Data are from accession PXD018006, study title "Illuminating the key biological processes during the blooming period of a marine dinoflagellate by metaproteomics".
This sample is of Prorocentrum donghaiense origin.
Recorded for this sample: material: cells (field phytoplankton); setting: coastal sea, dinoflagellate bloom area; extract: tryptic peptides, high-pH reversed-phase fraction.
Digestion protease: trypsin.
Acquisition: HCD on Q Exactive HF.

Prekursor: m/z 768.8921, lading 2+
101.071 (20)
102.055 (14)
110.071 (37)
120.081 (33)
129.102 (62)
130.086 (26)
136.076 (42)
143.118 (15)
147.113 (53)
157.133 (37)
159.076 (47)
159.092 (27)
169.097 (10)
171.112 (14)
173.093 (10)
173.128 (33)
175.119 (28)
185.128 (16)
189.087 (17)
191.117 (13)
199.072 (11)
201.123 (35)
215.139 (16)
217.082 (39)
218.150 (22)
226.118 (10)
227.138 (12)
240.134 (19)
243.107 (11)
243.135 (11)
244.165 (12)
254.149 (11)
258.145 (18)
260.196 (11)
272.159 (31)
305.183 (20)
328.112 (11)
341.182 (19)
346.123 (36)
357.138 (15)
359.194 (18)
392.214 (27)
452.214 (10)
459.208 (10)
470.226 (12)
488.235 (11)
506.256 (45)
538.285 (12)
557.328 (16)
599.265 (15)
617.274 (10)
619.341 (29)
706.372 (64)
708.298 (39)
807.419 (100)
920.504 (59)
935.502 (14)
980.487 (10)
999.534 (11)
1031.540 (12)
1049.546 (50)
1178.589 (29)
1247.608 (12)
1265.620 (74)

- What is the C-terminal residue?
  K, that is, lysine.

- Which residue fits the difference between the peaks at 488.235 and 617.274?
  The step is 129.039; glutamate (E) has residue mass 129.043 and matches it.

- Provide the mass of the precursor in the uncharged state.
  M = (m/z − 1.00728) × 2 = 1535.770 Da.

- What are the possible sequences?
  TGISEELTSLNSSAK (almost certain)

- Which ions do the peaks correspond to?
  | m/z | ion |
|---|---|
| 807.419 | y8 |
| 1265.620 | y12 |
| 706.372 | y7 |
| 129.102 | y1-H2O |
| 920.504 | y9 |
| 147.113 | y1 |
| 1049.546 | y10 |
| 159.076 | b2 |
| 506.256 | y5 |
| 217.082 | int(SE) |
| 346.123 | int(SEE) |
| 201.123 | y2-NH3 |
| 272.159 | b3 |
| 619.341 | y6 |
| 1178.589 | y11 |
| 392.214 | y4 |
| 130.086 | y1-NH3 |
| 218.150 | y2 |
| 305.183 | y3 |
| 341.182 | b4-H2O |
| 240.134 | int(GIS-H2O) |
| 258.145 | int(GIS) |
| 359.194 | b4 |
| 189.087 | int(TS) |
| 215.139 | int(LT) |
| 143.118 | int(GI-CO) |
| 599.265 | b6-H2O |
| 171.112 | int(GI) |
| 102.055 | immonium E |
| 1247.608 | y12-H2O |
| 470.226 | b5-H2O |
| 244.165 | a3 |
| 199.072 | int(SE-H2O) |
| 254.149 | b3-H2O |
| 243.135 | int(EL) |
| 488.235 | b5 |
| 328.112 | int(SEE-H2O) |
| 459.208 | int(ISEE) |
| 617.274 | b6 |

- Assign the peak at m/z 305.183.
  The ion y3 gives the peak at m/z 305.183; it corresponds to the last 3 residues (SAK), charge 1+.

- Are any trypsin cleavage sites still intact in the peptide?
  No missed sites.

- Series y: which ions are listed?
  y1, y2, y3, y4, y5, y6, y7, y8, y9, y10, y11 and y12.